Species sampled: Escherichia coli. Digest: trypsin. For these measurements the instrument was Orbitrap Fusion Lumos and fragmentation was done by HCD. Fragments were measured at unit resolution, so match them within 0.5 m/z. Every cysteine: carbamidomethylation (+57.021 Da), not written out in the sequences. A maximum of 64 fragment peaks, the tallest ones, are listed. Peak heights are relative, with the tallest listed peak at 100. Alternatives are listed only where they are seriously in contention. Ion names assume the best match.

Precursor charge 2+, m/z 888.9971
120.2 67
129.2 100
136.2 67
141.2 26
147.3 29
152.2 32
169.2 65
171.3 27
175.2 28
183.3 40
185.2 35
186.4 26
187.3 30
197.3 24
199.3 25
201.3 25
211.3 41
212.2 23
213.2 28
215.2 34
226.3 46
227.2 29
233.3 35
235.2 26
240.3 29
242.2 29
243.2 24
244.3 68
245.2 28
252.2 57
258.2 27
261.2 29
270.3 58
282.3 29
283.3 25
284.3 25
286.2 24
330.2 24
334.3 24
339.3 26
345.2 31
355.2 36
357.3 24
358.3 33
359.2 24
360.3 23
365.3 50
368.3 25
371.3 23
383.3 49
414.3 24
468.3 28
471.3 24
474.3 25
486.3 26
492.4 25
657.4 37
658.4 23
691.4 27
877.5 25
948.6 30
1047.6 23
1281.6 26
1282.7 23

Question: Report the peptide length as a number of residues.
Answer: 17 residues long.

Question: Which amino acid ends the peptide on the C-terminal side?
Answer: It is lysine (K).

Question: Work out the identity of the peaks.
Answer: 147.3 y1, 244.3 y2, 345.2 y3, 492.4 y4, 691.4 y6, 877.5 y8, 948.6 y9, 1047.6 y10, 1281.6 y12, 211.3 b2, 282.3 b3, 383.3 b4, 129.2 y1-H2O, 226.3 y2-H2O, 474.3 y4-H2O, 365.3 b4-H2O, 183.3 a2, 468.3 a5, 120.2 F immonium, 1282.7 y12+i

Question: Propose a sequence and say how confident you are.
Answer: IPATISFVASVAQFTPK
Probability correct: 99%

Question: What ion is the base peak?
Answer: What appears at m/z 129.2 is y1-H2O, namely the last residue (K), charge 1+ after loss of water.

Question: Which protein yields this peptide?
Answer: Uncharacterized protein YhiI (yhiI, P37626), residues 280 to 296.